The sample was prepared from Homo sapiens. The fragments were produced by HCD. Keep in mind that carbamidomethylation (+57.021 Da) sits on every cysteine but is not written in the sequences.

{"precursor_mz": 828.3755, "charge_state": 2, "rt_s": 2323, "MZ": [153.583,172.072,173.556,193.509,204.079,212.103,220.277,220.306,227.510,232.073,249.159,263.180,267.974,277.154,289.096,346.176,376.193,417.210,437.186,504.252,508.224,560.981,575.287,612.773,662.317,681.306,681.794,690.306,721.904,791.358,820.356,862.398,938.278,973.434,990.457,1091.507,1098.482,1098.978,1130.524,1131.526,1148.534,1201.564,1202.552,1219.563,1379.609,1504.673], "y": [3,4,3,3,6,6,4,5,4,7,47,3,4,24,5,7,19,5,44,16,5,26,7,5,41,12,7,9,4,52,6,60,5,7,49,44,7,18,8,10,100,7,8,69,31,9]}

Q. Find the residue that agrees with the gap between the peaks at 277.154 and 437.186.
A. The difference is 160.032, which corresponds to cysteine (C) with carbamidomethylation, residue mass 160.031.

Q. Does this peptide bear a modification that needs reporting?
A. Negative.

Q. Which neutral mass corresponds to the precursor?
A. (m/z − 1.00728) × 2 = 1654.736 Da.

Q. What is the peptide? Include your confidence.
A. YLCAGTQAESAQSNR (confidence 99%)

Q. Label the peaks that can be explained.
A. 376.193 (y_3) | 504.252 (y_4) | 575.287 (y_5) | 662.317 (y_6) | 791.358 (y_7) | 862.398 (y_8) | 990.457 (y_9) | 1091.507 (y_10) | 1148.534 (y_11) | 1219.563 (y_12) | 1379.609 (y_13) | 690.306 (y_13++) | 277.154 (b_2) | 437.186 (b_3) | 508.224 (b_4) | 973.434 (y_9-NH3) | 1130.524 (y_11-H2O) | 1201.564 (y_12-H2O) | 1202.552 (y_12-NH3) | 681.306 (y_13-H2O++) | 681.794 (y_13-NH3++) | 249.159 (a_2) | 204.079 (internal CA-CO) | 232.073 (internal CA) | 289.096 (internal CAG) | 1131.526 (y_11-H2O isotope)

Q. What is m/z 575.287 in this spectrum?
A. mz=575.287; ion=y_5; description=the last 5 residues (AQSNR), charge 1+

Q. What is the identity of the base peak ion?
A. m/z 1148.534 = y_11; the last 11 residues (GTQAESAQSNR), charge 1+.